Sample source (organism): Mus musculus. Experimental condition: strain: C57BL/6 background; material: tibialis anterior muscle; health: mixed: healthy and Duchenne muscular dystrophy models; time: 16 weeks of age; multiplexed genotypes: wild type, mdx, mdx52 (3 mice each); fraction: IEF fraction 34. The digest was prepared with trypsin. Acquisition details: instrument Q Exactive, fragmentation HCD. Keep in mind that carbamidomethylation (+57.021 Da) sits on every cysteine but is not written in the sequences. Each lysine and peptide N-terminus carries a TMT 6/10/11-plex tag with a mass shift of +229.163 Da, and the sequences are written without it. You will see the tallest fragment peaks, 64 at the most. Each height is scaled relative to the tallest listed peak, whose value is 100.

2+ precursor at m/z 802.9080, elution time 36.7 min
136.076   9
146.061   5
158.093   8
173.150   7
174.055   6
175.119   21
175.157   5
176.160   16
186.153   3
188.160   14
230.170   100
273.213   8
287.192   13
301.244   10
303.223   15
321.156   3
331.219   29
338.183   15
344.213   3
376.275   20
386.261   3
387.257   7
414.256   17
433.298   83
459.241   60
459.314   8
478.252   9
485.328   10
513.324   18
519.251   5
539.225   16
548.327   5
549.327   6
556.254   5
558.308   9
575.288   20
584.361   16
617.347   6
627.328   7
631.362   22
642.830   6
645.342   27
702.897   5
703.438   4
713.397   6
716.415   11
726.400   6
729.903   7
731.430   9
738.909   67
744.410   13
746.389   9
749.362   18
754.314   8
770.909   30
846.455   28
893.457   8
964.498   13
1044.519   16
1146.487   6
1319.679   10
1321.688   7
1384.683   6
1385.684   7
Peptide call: TM(ox)VAFDM(ox)DGK
ID confidence: 98%
Formula: C63[13C]8H115N13[15N]2O22S2
Calculated monoisotopic mass: 1603.7992 Da
Protein's organism: Mus musculus
Order not fixed by the main ion series: V3-M7
Peak annotations:
230.170,whole tag
303.223,a1
331.219,b1
376.275,y1
414.256,b2-CH4SO
433.298,y2
478.252,b2
513.324,b3-CH4SO
548.327,y3
549.327,a3
584.361,b4-CH4SO
631.362,y4-CH4SO
731.430,b5-CH4SO
746.389,y5-CH4SO
770.909,parent-CH4SO^2+
846.455,b6-CH4SO
893.457,y6-CH4SO
964.498,y7-CH4SO